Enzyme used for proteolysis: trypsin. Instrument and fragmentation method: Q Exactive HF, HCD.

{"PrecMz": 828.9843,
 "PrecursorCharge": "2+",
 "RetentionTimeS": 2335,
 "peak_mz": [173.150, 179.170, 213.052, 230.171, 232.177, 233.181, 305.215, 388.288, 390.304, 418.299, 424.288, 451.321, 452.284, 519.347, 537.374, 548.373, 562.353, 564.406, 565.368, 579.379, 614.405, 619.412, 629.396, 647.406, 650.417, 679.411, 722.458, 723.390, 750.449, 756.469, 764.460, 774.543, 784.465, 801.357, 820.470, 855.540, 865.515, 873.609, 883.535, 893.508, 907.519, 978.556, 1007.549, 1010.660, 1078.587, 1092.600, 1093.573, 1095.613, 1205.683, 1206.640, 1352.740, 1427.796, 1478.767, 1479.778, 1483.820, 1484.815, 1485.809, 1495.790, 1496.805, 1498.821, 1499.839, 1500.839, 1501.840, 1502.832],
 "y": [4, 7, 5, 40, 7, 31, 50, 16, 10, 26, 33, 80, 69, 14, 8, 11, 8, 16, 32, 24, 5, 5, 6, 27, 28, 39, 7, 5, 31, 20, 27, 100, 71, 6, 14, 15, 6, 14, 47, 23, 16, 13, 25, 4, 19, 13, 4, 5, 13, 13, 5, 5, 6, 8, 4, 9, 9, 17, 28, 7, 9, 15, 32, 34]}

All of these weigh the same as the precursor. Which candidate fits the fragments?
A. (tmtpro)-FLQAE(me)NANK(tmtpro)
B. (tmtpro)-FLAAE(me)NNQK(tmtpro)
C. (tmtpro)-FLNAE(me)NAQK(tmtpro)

(tmtpro)-FLNAE(me)NAQK(tmtpro), labeled C. The counts of b and y ions that match are 10 for A, 8 for B and 16 for C.

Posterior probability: 90%
Peak annotations: 305.215 [intact tag], 424.288 [a1], 451.321 [y1], 452.284 [b1], 537.374 [a2], 562.353 [y2-NH3], 565.368 [b2], 579.379 [y2], 650.417 [y3], 679.411 [b3], 722.458 [a4], 750.449 [b4], 764.460 [y4], 820.470 [parent-NH3++], 865.515 [a5], 893.508 [b5], 907.519 [y5], 978.556 [y6], 1007.549 [b6], 1078.587 [b7], 1092.600 [y7], 1205.683 [y8], 1206.640 [b8]